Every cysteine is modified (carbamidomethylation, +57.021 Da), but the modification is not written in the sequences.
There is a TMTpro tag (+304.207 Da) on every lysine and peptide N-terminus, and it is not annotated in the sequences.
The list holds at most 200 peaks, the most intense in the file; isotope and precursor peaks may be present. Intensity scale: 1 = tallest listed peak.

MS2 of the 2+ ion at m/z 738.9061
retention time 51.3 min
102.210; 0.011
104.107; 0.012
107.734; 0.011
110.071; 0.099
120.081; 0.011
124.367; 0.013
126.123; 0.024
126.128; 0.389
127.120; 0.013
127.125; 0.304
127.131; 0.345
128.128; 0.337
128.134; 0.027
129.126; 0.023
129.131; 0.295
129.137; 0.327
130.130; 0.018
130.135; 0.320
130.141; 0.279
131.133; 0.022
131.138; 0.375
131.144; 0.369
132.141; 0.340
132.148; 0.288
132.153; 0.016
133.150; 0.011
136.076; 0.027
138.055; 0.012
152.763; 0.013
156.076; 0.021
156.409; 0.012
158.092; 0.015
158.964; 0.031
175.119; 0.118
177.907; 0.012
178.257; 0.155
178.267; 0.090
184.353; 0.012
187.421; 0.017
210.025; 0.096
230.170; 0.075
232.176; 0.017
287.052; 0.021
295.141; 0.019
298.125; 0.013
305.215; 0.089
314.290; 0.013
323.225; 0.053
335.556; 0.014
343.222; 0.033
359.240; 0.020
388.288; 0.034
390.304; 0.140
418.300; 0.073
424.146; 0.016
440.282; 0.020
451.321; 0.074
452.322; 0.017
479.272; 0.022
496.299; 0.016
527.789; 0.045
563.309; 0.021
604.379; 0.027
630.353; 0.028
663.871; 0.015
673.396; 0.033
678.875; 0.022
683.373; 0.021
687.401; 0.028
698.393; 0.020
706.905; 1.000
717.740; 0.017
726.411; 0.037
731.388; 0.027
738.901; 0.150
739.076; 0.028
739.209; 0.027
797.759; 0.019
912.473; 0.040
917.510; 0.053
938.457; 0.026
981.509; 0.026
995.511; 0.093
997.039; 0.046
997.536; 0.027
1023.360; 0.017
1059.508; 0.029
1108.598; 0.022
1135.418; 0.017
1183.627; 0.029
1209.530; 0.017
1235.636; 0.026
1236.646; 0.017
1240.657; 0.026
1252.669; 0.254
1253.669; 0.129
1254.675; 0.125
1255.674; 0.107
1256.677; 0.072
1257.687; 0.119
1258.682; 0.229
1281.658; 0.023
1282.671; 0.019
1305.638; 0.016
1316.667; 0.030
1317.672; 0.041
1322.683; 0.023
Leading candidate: IM(+15.99)GEVMHALR, 99%
Chemical formula: C57[13C]7H110N16[15N]2O17S2; Monoisotopic mass: 1475.7913 Da; Share of listed intensity explained: 69%; Backbone bonds with an ion: 6 of 9; Source protein: LIM domain-binding protein 3 (Ldb3, Q9JKS4); Stretches of unproven order: G3-E4, V5-M6, A8-L9
Annotated peaks: 175.119 y1, 359.240 y3, 496.299 y4, 726.411 y6, 912.473 y8, 1059.508 y9, 418.300 b1, 981.509 b6, 158.092 y1-17, 479.272 y4-17, 995.511 y9-64, 687.401 b4-64, 917.510 b6-64, 390.304 a1, 706.905 precursor-64^2, 738.901 precursor^2, 110.071 immonium H, 305.215 cleaved tag, 126.123 tag reporter, 126.128 tag reporter, 127.120 tag reporter, 127.125 tag reporter, 127.131 tag reporter, 128.128 tag reporter, 128.134 tag reporter, 129.126 tag reporter, 129.131 tag reporter, 129.137 tag reporter, 130.130 tag reporter, 130.135 tag reporter, 130.141 tag reporter, 131.133 tag reporter, 131.138 tag reporter, 131.144 tag reporter, 132.141 tag reporter, 132.148 tag reporter, 132.153 tag reporter, 133.150 tag reporter

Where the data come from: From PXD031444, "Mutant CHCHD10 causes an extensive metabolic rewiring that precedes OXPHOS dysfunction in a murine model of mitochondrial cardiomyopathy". Taxon: Mus musculus. The sample: material: heart. Proteins were cut into peptides with trypsin. Instrument = Orbitrap Fusion Lumos; fragmentation = HCD.